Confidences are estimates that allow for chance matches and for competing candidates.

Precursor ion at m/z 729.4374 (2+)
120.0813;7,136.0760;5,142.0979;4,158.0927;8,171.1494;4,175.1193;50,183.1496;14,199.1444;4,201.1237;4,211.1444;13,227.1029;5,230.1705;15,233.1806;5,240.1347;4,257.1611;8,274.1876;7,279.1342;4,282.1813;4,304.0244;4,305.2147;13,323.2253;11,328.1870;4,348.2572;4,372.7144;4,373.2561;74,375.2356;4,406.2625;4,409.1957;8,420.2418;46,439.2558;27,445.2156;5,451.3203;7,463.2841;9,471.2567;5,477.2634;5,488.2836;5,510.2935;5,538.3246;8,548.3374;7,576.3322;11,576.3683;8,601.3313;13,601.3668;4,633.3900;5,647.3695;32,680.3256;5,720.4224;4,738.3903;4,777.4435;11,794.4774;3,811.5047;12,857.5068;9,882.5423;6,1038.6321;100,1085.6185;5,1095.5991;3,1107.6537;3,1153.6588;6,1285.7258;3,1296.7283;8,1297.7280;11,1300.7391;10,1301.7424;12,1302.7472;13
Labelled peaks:
m/z 175.1193: y1 +R
m/z 274.1876: y2 +V
m/z 373.2561: y3 +V
m/z 488.2836: y4 +D
m/z 601.3668: y5 +I
m/z 811.5047: y7 +PI
m/z 882.5423: y8 +A
m/z 1038.6321: y10 +GV
m/z 420.2418: b1 +(tmtpro)-N(deam)
m/z 477.2634: b2 +G
m/z 576.3322: b3 +V
m/z 647.3695: b4 +A
m/z 857.5068: b6 +PI
m/z 1085.6185: b8 +ID
m/z 158.0927: y1-NH3
m/z 257.1611: y2-NH3
m/z 471.2567: y4-NH3
m/z 794.4774: y7-NH3
m/z 548.3374: a3
m/z 171.1494: internal VV-CO
m/z 183.1496: internal PI-CO
m/z 199.1444: internal VV
m/z 211.1444: internal PI
m/z 282.1813: internal API
m/z 328.1870: internal IDV
m/z 439.2558: internal PIID
m/z 538.3246: internal PIIDV
m/z 305.2147: cleaved tag
Hits:
#1 (tmtpro)-N(deam)GVAPIIDVVR - confident
Modified residues: a TMTpro tag on the N-terminus and deamidation on N1
Molecular formula: C59[13C]7H113N15[15N]2O19
Calculated mass: 1456.8574 Da
Matched intensity: 67%
Observed mass: 1456.860 Da
Stretches of unproven order: P5-I6

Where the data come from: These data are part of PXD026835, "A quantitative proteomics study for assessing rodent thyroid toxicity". Taxonomy: Rattus norvegicus. Sample details: strain: Wistar (RjHan:WI), male; material: liver; fraction: 1. Proteins were digested with trypsin. Instrument: Q Exactive HF (fragmentation by HCD).